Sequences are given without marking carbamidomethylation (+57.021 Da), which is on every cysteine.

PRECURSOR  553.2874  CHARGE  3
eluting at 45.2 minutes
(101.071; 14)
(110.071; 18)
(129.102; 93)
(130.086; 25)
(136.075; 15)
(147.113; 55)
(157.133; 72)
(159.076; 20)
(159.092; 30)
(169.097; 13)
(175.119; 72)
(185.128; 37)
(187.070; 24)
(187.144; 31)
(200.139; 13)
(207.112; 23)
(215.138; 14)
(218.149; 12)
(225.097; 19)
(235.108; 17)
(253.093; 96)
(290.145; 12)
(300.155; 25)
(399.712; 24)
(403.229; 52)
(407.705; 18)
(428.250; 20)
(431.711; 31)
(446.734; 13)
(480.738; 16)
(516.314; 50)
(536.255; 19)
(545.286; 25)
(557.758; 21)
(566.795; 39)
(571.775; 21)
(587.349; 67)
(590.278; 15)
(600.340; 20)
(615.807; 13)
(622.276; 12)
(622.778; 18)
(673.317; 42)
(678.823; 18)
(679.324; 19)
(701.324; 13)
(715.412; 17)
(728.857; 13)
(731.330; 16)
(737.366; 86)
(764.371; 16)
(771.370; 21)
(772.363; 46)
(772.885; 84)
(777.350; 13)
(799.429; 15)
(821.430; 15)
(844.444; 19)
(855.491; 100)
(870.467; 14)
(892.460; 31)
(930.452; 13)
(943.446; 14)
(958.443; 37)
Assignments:
175.119  y1
290.145  y2
403.229  y3
516.314  y4
587.349  y5
715.412  y6
844.444  y7
615.807  y10 2+
673.317  y11 2+
737.366  y12 2+
772.885  y13 2+
185.128  b2
428.250  b4
407.705  b7 2+
943.446  b8
536.255  b9 2+
571.775  b10 2+
728.857  y12-NH3 2+
764.371  y13-NH3 2+
157.133  a2
101.071  immonium Q
Leading candidate: LAKDRDDEQAILDR - 0.99
Modified residues: none
Chemical formula: C68H116N22O26
Mass error: -1.7 ppm
Bond coverage: 11 of 13
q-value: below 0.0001
Precursor neutral mass: 1656.840 Da

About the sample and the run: The peptides come from proteins digested with trypsin. The mass spectrometer used was Orbitrap Exploris 480, with HCD as the fragmentation method.